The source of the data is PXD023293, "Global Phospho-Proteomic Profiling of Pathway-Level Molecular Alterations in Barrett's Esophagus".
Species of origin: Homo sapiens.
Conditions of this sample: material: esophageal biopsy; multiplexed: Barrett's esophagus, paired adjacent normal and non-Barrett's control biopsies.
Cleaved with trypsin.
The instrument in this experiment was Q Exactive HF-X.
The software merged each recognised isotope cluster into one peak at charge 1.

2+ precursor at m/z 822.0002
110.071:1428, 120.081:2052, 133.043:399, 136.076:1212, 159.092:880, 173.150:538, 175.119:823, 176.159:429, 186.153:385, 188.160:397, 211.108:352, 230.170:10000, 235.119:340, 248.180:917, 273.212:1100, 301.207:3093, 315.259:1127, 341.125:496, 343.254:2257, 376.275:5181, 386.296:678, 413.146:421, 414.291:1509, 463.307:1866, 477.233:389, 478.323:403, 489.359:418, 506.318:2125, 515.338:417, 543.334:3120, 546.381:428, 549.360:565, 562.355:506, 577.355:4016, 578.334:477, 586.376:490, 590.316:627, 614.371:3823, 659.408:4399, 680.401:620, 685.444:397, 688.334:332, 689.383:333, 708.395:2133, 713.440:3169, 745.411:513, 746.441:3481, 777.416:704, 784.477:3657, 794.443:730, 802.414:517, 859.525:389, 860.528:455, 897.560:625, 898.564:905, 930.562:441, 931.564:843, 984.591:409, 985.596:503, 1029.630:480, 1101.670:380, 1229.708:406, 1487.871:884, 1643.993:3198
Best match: [+229.1629]-AIEAVAISPWK[+229.1629] [firm, 99%]
Formula: C72[13C]8H129N15[15N]2O19
Theoretical neutral mass: 1641.9860 Da
Precursor mass error: -0.1 ppm
Intensity explained: 59%
Bonds covered: 10 of 10
Protein: Aminopeptidase B (RNPEP, Q9H4A4)
Protein positions: 521-531
Organism: Homo sapiens
Observed mass: 1641.986 Da
Interpreted peaks:
Imm-W: 159.092
intact tag: 230.170
a1: 273.212
b1: 301.207
y1: 376.275
a2: 386.296
b2: 414.291
y7-H2O++: 506.318
a3: 515.338
b3: 543.334
y2: 562.355
a4: 586.376
b4: 614.371
y3: 659.408
a5: 685.444
b5: 713.440
y4: 746.441
b6: 784.477
y5: 859.525
b7: 897.560
y6: 930.562
b8: 984.591
b8 M+1: 985.596
y7: 1029.630
y9: 1229.708